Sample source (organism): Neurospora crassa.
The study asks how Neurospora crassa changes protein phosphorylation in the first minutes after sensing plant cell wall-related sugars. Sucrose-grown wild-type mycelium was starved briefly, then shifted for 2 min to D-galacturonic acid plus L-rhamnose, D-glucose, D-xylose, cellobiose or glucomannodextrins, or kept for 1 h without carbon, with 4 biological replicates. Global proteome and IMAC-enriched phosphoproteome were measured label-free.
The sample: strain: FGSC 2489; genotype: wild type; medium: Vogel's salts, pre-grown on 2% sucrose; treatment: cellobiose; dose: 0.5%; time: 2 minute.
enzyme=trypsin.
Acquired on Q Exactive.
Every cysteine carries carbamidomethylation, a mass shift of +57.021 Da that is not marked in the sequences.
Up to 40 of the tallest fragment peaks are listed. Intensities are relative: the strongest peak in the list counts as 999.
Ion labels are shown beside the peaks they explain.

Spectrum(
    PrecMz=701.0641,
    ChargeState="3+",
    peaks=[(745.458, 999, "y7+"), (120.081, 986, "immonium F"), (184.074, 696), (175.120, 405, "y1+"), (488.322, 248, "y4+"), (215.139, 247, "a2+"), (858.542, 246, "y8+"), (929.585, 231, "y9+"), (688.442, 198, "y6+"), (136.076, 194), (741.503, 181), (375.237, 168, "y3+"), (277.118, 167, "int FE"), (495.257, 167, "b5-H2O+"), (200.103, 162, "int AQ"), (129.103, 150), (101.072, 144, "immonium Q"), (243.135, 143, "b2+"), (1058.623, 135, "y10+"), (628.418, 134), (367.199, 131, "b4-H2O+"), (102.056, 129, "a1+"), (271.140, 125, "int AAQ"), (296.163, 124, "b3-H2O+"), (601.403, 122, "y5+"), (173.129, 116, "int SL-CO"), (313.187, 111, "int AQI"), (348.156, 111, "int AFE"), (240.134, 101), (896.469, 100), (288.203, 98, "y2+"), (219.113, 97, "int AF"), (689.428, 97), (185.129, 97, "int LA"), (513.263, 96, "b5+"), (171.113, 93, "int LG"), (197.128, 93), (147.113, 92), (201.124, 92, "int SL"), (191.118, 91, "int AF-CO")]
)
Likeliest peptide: ELAAQIAQAFEALGSLISLR 99%
Modified residues: none; Formula: C94H157N25O29; Monoisotopic mass: 2100.1579 Da; Precursor error: +6.0 ppm; Backbone bonds with an ion: 12 of 19; Protein: ATP-dependent rRNA helicase rrp-3 (rrp-3, Q7RY59); Protein positions: 169-188; Organism: Neurospora crassa; Neutral mass: 2100.170 Da; Order not fixed by the main ion series: E1-L2, A3-Q5, I6-F10